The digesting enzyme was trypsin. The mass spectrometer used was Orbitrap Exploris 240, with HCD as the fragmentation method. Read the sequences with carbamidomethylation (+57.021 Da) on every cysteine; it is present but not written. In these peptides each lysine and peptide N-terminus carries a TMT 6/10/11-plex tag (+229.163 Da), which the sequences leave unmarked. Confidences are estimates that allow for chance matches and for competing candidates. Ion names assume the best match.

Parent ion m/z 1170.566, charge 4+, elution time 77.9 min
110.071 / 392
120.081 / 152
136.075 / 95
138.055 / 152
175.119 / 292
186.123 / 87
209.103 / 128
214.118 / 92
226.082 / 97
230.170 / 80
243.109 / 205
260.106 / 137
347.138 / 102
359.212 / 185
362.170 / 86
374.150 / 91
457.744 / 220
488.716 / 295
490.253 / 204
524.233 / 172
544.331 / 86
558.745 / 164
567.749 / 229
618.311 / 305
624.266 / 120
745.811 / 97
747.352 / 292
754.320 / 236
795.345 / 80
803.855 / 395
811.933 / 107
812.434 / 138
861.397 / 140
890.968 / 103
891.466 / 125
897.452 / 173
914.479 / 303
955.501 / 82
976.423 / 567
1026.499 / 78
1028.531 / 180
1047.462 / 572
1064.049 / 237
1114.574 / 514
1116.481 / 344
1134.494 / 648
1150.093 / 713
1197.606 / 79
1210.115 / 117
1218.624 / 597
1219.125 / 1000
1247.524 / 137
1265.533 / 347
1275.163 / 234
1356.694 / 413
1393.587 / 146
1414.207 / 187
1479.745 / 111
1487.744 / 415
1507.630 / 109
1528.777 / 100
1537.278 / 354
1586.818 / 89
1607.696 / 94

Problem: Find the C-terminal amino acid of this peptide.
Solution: Residue: arginine (R).

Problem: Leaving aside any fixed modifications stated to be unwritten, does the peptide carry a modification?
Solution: No, nothing to report.

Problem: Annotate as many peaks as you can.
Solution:
175.119,y1 +R
544.331,y4 +NVR
914.479,y8
457.744,y8++
811.933,y15++
890.968,y17++ +GT
1028.531,y19++ +FQ
1064.049,y20++ +A
1114.574,y21++ +T
1150.093,y22++ +A
1218.624,y23++ +H
1275.163,y24++ +L
1356.694,y25++ +Y
1414.207,y26++ +D
1487.744,y27++ +F
1537.278,y28++ +V
1586.818,y29++ +V
359.212,b1 +E
490.253,b2 +M
618.311,b3 +Q
747.352,b4 +E
861.397,b5 +N
976.423,b6 +D
1047.462,b7 +A
1134.494,b8 +S
1265.533,b9 +M
1393.587,b10 +Q
1507.630,b11 +N
897.452,y8-NH3
1026.499,y9-NH3
1210.115,y23-NH3++
1116.481,b8-H2O
1247.524,b9-H2O
186.123,NV-CO internal
209.103,HA internal
214.118,NV internal
243.109,QN internal
260.106,MQ internal
347.138,SMQ internal
362.170,VFD internal
374.150,MQN internal
110.071,immonium H
120.081,immonium F
136.075,immonium Y
230.170,intact tag
812.434,y15++ isotope
891.466,y17++ isotope
1219.125,y23++ isotope

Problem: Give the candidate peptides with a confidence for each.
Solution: EMQENDASMQNVVFDYLHATAFQGTPLAQAVEGPSENVRR
Reliability: 0.99

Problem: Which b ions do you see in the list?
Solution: b1, b2, b3, b4, b5, b6, b7, b8, b9, b10 and b11.